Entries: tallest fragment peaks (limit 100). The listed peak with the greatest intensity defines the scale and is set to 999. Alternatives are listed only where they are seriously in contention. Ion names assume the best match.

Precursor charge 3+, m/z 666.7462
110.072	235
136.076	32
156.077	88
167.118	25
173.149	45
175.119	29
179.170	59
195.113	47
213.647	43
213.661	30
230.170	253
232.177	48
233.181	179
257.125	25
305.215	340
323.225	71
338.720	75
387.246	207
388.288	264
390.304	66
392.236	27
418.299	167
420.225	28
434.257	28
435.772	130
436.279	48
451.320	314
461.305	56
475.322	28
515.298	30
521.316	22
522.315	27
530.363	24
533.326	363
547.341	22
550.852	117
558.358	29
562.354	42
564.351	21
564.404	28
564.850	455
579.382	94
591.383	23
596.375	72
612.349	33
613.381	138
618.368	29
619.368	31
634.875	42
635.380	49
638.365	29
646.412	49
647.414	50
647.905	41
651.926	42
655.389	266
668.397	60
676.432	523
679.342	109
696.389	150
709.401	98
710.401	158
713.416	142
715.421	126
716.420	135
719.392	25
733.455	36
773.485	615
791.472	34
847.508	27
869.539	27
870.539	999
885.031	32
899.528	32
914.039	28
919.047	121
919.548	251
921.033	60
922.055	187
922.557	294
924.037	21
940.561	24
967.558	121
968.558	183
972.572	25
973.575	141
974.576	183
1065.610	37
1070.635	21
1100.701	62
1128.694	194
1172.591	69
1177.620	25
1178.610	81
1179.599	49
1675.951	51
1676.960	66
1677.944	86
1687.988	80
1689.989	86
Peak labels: y1 at 451.320; y2 at 579.382; y3 at 676.432; y3++ at 338.720; y4 at 773.485; y4++ at 387.246; y5 at 870.539; y5++ at 435.772; y6++ at 651.926; y7++ at 733.455; b1 at 418.299; b2 at 533.326; b3 at 696.389; b4 at 1128.694; b4++ at 564.850; b5++ at 613.381; y2-NH3 at 562.354; a1 at 390.304; a3 at 668.397; a4 at 1100.701; PP-CO internal at 167.118; PP internal at 195.113; PPPQ internal at 420.225; K[+304.2071]P internal at 530.363; YK[+304.2071] internal at 596.375; immonium Y at 136.076; intact tag at 305.215
Putative IDs:
1. [+304.2071]-LN[+0.9840]YK[+304.2071]PPPQK[+304.2071], 0.99
PTMs: a TMTpro tag on the N-terminus, deamidation on N2, a TMTpro tag on K4 and a TMTpro tag on K9
Elemental formula: C75[13C]21H155N15[15N]6O23
Monoisotopic mass: 1997.2131 Da
Error: +1.8 ppm
Bond coverage: 8 of 8
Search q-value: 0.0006

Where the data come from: Species sampled: Homo sapiens. Thermal proteome profiling of 20 childhood B cell precursor acute lymphoblastic leukemia cell lines was used to detect functional proteoform groups from peptide melting curves and to link proteoform thermal stability to drug sensitivity. Each TMTpro 16-plex set combines eight heating temperatures (41–63 °C) of two cell lines and was deeply fractionated by HiRIEF before LC-MS/MS. Sample details: material: cells; health: childhood B cell precursor acute lymphoblastic leukemia; extract: soluble protein after heat treatment; fraction: 55. Proteolytic enzyme: trypsin. How were the spectra acquired? On Q Exactive HF, using HCD.